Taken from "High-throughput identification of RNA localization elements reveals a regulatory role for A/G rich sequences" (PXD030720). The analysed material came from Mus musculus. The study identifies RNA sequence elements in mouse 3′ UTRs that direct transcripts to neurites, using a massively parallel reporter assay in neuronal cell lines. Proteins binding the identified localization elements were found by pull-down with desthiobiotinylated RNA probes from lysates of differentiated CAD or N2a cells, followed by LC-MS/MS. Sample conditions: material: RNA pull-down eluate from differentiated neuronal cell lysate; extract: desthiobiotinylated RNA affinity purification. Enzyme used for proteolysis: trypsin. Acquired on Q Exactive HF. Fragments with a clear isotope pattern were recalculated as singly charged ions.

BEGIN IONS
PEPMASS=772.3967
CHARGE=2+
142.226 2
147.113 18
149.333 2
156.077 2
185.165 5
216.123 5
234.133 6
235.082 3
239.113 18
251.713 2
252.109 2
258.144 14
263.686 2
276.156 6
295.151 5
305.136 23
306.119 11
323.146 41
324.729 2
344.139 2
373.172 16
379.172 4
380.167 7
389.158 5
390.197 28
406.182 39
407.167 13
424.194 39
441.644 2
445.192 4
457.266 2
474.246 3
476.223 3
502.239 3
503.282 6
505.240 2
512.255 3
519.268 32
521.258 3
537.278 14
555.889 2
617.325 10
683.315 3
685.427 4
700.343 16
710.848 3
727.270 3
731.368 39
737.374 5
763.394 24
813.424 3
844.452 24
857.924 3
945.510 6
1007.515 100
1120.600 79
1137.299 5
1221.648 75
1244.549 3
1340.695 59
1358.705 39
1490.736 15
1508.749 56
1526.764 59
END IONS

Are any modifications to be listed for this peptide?
No, none to report.

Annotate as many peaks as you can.
147.113 is y1 | 276.156 is y2 | 390.197 is y3 | 503.282 is y4 | 617.325 is y5 | 731.368 is y6 | 844.452 is y7 | 1007.515 is y8 | 1120.600 is y9 | 1221.648 is y10 | 1358.705 is y11 | 323.146 is b3 | 424.194 is b4 | 537.278 is b5 | 700.343 is b6 | 813.424 is b7 | 521.258 is b9++ | 258.144 is y2-H2O | 373.172 is y3-NH3 | 1340.695 is y11-H2O | 305.136 is b3-H2O | 306.119 is b3-NH3 | 406.182 is b4-H2O | 407.167 is b4-NH3 | 519.268 is b5-H2O | 683.315 is b6-NH3 | 512.255 is b9-H2O++ | 295.151 is a3 | 763.394 is precursor-H2O++ | 239.113 is int HT | 252.109 is int NH | 505.240 is int YINN

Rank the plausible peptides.
ANHTIYINNLNEK [0.99]

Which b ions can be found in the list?
b3, b4, b5, b6, b7 and b9.

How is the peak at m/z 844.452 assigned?
m/z 844.452 is labelled y7, which refers to the last 7 residues (INNLNEK), charge 1+.